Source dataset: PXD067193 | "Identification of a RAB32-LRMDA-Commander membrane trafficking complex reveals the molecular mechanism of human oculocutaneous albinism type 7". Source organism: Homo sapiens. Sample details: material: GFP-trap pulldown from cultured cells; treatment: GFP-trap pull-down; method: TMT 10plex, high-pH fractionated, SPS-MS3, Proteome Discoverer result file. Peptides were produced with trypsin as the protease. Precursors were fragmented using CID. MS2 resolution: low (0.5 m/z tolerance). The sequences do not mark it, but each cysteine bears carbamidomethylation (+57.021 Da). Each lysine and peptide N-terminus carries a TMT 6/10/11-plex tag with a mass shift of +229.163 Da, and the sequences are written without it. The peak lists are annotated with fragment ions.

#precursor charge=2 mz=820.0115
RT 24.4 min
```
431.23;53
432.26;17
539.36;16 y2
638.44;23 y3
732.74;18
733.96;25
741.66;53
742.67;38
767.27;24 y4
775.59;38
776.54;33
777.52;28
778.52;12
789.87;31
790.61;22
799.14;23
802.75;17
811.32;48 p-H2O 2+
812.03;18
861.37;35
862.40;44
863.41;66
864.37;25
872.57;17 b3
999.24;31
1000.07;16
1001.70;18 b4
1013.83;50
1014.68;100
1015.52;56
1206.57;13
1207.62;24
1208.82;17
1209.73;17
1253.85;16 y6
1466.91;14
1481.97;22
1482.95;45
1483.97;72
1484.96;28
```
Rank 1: RKEEVYK
Assignment confidence: 90%
Also possible: -
Modified residues: only the fixed ones | Formula: C66[13C]12H130N15[15N]3O19 | Intensity explained: 13% | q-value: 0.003 | From protein: Coiled-coil domain-containing protein 22 (CCDC22, O60826) | Protein positions: 469-475 | Species: Homo sapiens | Observed mass: 1638.008 Da | Residues whose order the peaks leave open: K2-E3, Y6-K7